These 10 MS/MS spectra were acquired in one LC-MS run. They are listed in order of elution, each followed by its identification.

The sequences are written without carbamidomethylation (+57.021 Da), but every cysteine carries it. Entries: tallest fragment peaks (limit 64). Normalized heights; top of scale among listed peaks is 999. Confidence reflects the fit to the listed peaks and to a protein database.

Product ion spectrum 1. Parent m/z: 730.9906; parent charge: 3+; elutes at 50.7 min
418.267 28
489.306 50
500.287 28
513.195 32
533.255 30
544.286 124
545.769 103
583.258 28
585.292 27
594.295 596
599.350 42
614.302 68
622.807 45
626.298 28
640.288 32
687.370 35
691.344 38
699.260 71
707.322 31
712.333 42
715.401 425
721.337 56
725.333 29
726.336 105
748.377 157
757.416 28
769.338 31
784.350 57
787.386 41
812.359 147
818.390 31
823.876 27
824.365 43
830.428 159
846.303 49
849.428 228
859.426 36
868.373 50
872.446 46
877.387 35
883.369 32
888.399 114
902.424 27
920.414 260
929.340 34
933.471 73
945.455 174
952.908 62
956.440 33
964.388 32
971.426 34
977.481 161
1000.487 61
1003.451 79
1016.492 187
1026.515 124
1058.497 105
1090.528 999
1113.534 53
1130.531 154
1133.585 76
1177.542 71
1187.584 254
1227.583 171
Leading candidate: QDDNKDM[Oxidation]TPNADDPEAGLTK (fairly high, 90%)
Calculated mass: 2189.9383 Da | Precursor error: +5.3 ppm | Matched intensity: 24% | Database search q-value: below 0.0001 | Source protein: V-type proton ATPase subunit a (BN1205_022810, B6KJX9)
Fragment annotation: y7 715.401, y10 1016.492, y9 945.455, y12 1227.583, y8 830.428, y11 1130.531, b6-NH3 699.260, y12²⁺ 614.302, y5 489.306, b7-NH3 846.303, internal PNADD 513.195, y4 418.267

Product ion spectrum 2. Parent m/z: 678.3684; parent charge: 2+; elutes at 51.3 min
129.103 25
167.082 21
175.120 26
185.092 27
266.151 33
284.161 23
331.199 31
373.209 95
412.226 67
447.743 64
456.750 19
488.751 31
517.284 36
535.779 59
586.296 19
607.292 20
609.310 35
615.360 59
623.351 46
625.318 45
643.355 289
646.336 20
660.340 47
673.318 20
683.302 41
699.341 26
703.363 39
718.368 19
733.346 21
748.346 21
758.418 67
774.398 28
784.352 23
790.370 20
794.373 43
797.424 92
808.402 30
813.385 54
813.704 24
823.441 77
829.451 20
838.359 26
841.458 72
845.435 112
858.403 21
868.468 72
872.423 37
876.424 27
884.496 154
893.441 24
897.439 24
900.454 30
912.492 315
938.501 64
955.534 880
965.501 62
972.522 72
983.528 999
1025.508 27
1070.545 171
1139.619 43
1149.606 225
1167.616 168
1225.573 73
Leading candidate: RLSTGQPTAAPSVA (fairly high, 85%); or another sequence or form (very low, 15%)
Calculated mass: 1354.7205 Da | Precursor error: +1.3 ppm | Matched intensity: 66% | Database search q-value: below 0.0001 | Source protein: Rhoptry protein ROP5 (TGVEG_442220, V4Z6U8)
Fragment annotation: b10 983.528, a10 955.534, b9 912.492, b6 643.355, b12-H2O 1149.606, b12 1167.616, a9 884.496, y4 373.209, b8-H2O 823.441, b8 841.458, b8-H2O²⁺ 412.226, b9-H2O²⁺ 447.743, a6 615.360, a12 1139.619, internal PSV-H2O 266.151, internal PS 185.092, internal PSV 284.161, internal PS-H2O 167.082, b9²⁺ 456.750

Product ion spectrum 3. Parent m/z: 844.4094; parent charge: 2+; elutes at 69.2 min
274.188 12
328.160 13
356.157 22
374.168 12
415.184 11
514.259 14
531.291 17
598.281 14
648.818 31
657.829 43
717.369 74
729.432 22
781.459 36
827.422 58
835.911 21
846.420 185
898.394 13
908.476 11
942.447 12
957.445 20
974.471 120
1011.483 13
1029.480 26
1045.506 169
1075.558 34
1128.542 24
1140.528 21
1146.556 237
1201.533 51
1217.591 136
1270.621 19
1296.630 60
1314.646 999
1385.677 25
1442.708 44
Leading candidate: TGSGAPATAQEWNLER (high, 99%)
Calculated mass: 1686.7962 Da | Precursor error: +4.8 ppm | Matched intensity: 86% | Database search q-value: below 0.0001 | Source protein: Putative splicing factor 3A subunit 2 (BN1205_068780, B9PN20)
Fragment annotation: y11 1314.646, y9 1146.556, y6 846.420, y8 1045.506, y10 1217.591, y7 974.471, y5 717.369, y11-H2O 1296.630, y13 1442.708, y11²⁺ 657.829, y11-H2O²⁺ 648.818, y12 1385.677, y9-H2O 1128.542, b5-H2O 356.157, y7-NH3 957.445, y4 531.291, y4-NH3 514.259, internal PATAQE 598.281, b5 374.168

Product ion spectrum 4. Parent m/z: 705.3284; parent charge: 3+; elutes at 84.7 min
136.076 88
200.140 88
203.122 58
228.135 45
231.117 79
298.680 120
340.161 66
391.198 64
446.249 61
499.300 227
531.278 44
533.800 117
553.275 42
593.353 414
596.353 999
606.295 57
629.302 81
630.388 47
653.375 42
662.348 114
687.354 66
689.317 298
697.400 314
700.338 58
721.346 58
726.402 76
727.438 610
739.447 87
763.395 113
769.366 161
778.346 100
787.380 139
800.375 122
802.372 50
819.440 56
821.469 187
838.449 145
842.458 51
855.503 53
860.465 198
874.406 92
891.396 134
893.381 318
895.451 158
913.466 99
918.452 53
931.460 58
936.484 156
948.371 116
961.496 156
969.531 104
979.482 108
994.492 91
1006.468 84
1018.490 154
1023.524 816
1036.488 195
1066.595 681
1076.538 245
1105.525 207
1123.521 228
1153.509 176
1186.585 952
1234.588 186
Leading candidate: YGTEGSSNLEDTYTPGGLPR (fairly high, 90%)
Calculated mass: 2112.9600 Da | Precursor error: +1.6 ppm | Matched intensity: 20% | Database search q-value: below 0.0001 | Source protein: Nuclease and tudor domain-containing protein (BN1205_035920, B9PNS2)
Fragment annotation: y6 596.353, y7 697.400, y10 1076.538, y5 499.300, y8 860.465, y6²⁺ 298.680, Y immonium 136.076, y8-H2O 842.458, internal GGL 228.135

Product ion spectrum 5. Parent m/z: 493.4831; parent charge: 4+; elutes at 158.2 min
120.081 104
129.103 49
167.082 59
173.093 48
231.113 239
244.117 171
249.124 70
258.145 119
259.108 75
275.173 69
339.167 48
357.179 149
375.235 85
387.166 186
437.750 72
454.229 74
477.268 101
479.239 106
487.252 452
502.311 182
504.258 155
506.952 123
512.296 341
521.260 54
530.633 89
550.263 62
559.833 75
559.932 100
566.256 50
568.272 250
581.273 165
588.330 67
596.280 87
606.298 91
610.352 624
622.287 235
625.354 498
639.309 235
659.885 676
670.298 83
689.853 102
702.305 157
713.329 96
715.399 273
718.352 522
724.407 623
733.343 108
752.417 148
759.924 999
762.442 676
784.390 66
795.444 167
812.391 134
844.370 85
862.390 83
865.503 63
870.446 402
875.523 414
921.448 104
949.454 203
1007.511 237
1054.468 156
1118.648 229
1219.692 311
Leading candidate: EFQMGEIEHFVHPDQK (fairly high, 90%)
Calculated mass: 1969.8992 Da | Precursor error: +2.1 ppm | Matched intensity: 22% | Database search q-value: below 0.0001 | Source protein: glycine--tRNA ligase (BN1205_077460, B9QBW5)
Fragment annotation: y12²⁺ 718.352, y4 487.252, y7 870.446, y8 1007.511, b3-H2O 387.166, y8²⁺ 504.258, y2-NH3 258.145, y12³⁺ 479.239, y15²⁺ 921.448, F immonium 120.081, y11²⁺ 689.853, y5-H2O 606.298, b2-H2O 259.108, a2 249.124, y2 275.173, b14³⁺ 566.256, y1-H2O 129.103

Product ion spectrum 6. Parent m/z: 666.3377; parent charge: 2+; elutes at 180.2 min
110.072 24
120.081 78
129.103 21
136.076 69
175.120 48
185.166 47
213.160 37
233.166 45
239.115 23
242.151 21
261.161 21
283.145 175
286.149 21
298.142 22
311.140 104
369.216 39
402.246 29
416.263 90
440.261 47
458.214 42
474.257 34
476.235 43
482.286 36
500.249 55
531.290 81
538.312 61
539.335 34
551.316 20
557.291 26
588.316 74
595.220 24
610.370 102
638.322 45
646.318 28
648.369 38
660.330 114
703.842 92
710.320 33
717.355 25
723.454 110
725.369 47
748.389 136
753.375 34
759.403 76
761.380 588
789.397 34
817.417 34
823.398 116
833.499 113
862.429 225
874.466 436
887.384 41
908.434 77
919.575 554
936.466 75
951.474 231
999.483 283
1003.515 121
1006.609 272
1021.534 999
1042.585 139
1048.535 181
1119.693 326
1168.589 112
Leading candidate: YFFLTEDLQR (high, 99%)
Calculated mass: 1330.6558 Da | Precursor error: +3.8 ppm | Matched intensity: 41% | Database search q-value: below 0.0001
Fragment annotation: y8 1021.534, y6 761.380, y7 874.466, a2 283.145, y8-H2O 1003.515, y5 660.330, b2 311.140, y3 416.263, y4 531.290, F immonium 120.081, Y immonium 136.076, y1 175.120, internal FL-CO 233.166, y2-NH3 286.149, internal FL 261.161, internal LQ 242.151

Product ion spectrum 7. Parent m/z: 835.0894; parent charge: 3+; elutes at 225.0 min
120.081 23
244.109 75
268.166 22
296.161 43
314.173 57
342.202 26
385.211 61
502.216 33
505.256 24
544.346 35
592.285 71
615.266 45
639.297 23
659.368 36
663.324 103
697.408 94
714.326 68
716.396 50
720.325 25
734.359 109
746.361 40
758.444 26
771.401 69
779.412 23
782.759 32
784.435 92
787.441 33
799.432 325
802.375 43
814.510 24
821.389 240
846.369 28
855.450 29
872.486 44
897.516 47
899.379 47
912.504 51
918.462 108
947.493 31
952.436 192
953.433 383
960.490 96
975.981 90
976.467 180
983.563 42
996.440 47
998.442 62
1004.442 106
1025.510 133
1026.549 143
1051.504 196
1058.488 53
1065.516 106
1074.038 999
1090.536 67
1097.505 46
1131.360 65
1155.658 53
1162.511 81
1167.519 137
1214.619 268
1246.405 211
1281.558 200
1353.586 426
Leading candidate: GWLPVDYDREESALNVDINGLK (fairly high, 90%)
Calculated mass: 2502.2391 Da | Precursor error: +2.9 ppm | Matched intensity: 29% | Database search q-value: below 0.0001 | Source protein: Dihydroorotate dehydrogenase (quinone), mitochondrial (BN1205_008750, B9QHU4)
Fragment annotation: y19²⁺ 1074.038, y21-H2O²⁺ 1214.619, y18²⁺ 1025.510, y16²⁺ 918.462, y19-NH3²⁺ 1065.516, y17²⁺ 975.981, b2 244.109, y8 872.486, y6 659.368, y5 544.346, y7 758.444, y14²⁺ 779.412

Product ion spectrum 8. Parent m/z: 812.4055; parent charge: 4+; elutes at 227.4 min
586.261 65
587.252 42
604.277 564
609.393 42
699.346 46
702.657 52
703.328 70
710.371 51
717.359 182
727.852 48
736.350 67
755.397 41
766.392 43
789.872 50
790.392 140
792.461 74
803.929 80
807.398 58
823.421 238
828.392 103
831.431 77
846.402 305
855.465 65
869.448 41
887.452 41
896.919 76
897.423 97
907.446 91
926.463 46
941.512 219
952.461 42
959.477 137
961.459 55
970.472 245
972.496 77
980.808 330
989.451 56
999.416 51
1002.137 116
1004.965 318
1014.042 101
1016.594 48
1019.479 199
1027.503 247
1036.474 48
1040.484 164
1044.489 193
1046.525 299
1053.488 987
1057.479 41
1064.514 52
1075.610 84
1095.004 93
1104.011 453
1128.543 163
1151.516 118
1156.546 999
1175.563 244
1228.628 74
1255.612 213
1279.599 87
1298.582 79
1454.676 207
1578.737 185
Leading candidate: SPVVLLSNMVTPSEVDGELKDEVREECSK (fairly high, 90%)
Calculated mass: 3245.5796 Da | Precursor error: +4.1 ppm | Matched intensity: 33% | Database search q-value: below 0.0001 | Source protein: RNA recognition motif-containing protein (BN1205_046590, B9PUI6)
Fragment annotation: y18²⁺ 1053.488, y19²⁺ 1104.011, y17²⁺ 1004.965, b9 941.512, y18-H2O²⁺ 1044.489, y13 1578.737, y9 1151.516, y15²⁺ M+1 897.423, y19-H2O²⁺ 1095.004, y7 907.446, y10 1279.599, y15²⁺ 896.919, b8-H2O 792.461, y19³⁺ 736.350, y16²⁺ 961.459, y18³⁺ 702.657, y13²⁺ 789.872, y8 1036.474, b6 609.393

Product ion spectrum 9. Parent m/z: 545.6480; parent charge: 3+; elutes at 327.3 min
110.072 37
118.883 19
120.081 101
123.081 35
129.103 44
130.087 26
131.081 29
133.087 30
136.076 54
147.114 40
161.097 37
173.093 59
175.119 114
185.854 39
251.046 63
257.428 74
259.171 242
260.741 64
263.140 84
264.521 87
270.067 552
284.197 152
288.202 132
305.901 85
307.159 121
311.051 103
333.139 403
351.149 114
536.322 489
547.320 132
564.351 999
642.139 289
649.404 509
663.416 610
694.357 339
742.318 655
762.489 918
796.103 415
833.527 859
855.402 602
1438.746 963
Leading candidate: TAVVAAM[Oxidation]AAALITLFR (fairly high, 90%)
Calculated mass: 1633.9225 Da | Precursor error: -0.2 ppm | Matched intensity: 28% | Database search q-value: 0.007
Fragment annotation: y6 762.489, y7 833.527, y5 649.404, y4 536.322, y1 175.119, F immonium 120.081, b2 173.093

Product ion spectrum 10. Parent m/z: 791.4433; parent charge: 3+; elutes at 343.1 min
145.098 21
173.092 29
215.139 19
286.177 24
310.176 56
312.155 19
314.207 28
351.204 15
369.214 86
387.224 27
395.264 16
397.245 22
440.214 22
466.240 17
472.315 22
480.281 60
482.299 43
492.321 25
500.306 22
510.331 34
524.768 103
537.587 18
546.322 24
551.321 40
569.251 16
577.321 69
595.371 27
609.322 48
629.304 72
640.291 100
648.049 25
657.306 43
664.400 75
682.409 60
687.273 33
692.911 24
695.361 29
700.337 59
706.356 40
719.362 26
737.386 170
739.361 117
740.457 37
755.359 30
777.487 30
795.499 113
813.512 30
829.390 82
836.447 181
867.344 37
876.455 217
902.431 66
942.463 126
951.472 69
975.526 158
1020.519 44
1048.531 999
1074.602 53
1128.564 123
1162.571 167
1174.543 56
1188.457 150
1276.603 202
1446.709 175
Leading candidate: TALTILSLIVANNPDVQEAVYK (high, 99%)
Calculated mass: 2371.2999 Da | Precursor error: +3.5 ppm | Matched intensity: 60% | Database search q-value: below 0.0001
Fragment annotation: y9 1048.531, y11 1276.603, y7 836.447, y13 1446.709, y6 737.386, y10 1162.571, b8-H2O 795.499, y9²⁺ 524.768, internal PDVQEA 640.291, b4-H2O 369.214, y8 951.472, b7-H2O 682.409, y4 480.281, y2 310.176, y5 609.322, b5-H2O 482.299, b8 813.512, b2 173.092, internal ILS 314.207, b4 387.224, b6-H2O 595.371, y6-H2O 719.362, b3 286.177, internal PDVQ 440.214, b5 500.306, a5 472.315, a2 145.098, internal LT 215.139, internal PDV 312.155, internal PDVQE 569.251

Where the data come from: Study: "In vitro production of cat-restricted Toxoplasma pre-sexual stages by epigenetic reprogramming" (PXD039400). Organisms in this study: Homo sapiens and Toxoplasma gondii RH. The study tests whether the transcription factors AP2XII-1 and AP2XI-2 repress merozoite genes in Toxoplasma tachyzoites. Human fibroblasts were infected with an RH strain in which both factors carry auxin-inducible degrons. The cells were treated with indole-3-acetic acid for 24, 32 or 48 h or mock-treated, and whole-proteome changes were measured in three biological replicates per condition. Conditions of this sample: strain: RH AP2XII-1 mAID / AP2XI-2 mAID; material: infected human foreskin fibroblast cells; genotype: AP2XII-1 and AP2XI-2 conditional double knockdown (auxin-inducible degron); treatment: indole-3-acetic acid (AP2 depletion); time: 48 h; medium: DMEM with 10% fetal bovine serum. The proteins underwent trypsin digestion. Source instrument: Q Exactive HF.